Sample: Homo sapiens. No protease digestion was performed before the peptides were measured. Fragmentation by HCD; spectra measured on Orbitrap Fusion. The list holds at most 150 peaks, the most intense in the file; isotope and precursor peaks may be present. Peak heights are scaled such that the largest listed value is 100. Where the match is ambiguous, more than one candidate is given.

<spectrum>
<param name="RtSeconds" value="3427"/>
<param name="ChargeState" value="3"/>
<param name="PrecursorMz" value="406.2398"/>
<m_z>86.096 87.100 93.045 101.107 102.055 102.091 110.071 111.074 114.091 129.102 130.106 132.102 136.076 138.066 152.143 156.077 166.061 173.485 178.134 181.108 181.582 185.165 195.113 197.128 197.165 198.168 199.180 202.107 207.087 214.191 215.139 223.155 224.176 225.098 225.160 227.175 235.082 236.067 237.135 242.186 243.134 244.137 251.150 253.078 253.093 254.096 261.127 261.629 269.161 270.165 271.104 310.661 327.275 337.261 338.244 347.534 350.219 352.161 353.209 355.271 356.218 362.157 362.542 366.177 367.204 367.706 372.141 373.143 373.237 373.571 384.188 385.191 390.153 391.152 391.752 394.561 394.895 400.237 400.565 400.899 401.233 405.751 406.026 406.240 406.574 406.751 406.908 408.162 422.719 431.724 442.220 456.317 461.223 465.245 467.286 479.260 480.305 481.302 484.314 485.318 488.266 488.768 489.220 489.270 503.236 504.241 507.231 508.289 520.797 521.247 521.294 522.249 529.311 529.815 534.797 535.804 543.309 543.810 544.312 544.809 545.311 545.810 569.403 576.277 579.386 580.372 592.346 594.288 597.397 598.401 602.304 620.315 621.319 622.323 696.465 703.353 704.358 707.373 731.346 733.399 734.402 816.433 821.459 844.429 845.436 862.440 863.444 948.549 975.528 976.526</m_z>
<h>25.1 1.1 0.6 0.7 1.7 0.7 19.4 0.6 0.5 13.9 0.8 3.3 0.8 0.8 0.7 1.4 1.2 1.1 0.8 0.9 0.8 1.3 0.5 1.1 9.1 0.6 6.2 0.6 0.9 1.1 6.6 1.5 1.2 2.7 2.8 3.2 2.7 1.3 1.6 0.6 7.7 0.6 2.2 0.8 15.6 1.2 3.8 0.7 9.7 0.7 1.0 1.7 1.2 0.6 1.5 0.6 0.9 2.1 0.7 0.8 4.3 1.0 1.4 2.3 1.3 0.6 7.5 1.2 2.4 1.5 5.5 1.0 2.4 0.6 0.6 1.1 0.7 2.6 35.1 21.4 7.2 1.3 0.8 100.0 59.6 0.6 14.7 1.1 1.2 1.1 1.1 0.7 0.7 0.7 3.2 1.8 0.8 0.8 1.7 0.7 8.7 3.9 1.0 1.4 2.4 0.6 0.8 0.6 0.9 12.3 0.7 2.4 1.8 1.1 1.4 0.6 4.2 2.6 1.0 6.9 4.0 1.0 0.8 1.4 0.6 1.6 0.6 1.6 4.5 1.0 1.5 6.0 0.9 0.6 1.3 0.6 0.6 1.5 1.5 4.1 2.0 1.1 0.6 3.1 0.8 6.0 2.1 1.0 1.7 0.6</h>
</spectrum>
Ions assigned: prec^3 (406.240), prec^3 M+1 (406.574), prec-17^3 (400.565), Imm-L/I (86.096), prec-17^3 M+1 (400.899), Imm-H (110.071), internal HD (253.093), prec^3 M+2 (406.908), y4 (521.247), y2 (269.161), y8^2 (488.266), internal LE (243.134), prec-17^3 M+2 (401.233), y9^2 (544.809), internal LE-28 (215.139), internal IL-28 (199.180), y7 (862.440), y5 (620.315), y3 (384.188), b5 (597.397), internal ILE (356.218), b9^2 (543.309), y6 (733.399), y9^2 M+1 (545.311), y8^2 M+1 (488.768), y4^2 (261.127), y1 (132.102), internal IL (227.175), b4-17 (467.286), y7-18 (844.429), b2-17 (225.160), internal HD-28 (225.098), b9^2 M+1 (543.810), prec-18^3 (400.237), y4 M+1 (522.249), y4-18 (503.236), internal HDH (390.153), y3-18 (366.177), y2-18 (251.150), y7 M+1 (863.444), internal VHD (352.161), y6 M+1 (734.402), y8-18^2 (479.260), b4 (484.314), Imm-E (102.055), y8 (975.528), y5^2 (310.661), b5-17 (580.372), internal VH (237.135), b3-17 (338.244), y5-18 (602.304), y8^2 M+2 (489.270), b9-17^2 (534.797), y6^2 (367.204), b6 (696.465), b2-18 (224.176), y7-18^2 (422.719), a3 (327.275), internal HD M+1 (254.096), Imm-L/I M+1 (87.100), y7^2 (431.724), a2 (214.191), y3 M+1 (385.191), internal VHDH (489.220), b9^2 M+2 (544.312), b8 (948.549), b5 M+1 (598.401), y9^2 M+2 (545.810), y5 M+1 (621.319), internal LVH (350.219), a5 (569.403), b3 (355.271), y7-18 M+1 (845.436), b4 M+1 (485.318), y4^2 M+1 (261.629), a4 (456.317), a1 (101.107), internal LVHD (465.245), y2 M+1 (270.165), Imm-H M+1 (111.074), y4-18 M+1 (504.241), y8 M+1 (976.526), b2 (242.186), y6^2 M+1 (367.706), b5-18 (579.386), y5 M+2 (622.323), internal HDH M+1 (391.152), internal LE M+1 (244.137), b3-18 (337.261), y1-18 (114.091)
Peptide call: KILELVHDHL
How sure: almost certain, 99%
PTMs: none | Formula: C56H93N15O15 | Matched intensity: 85% | Protein's organism: Homo sapiens | Order not fixed by the main ion series: none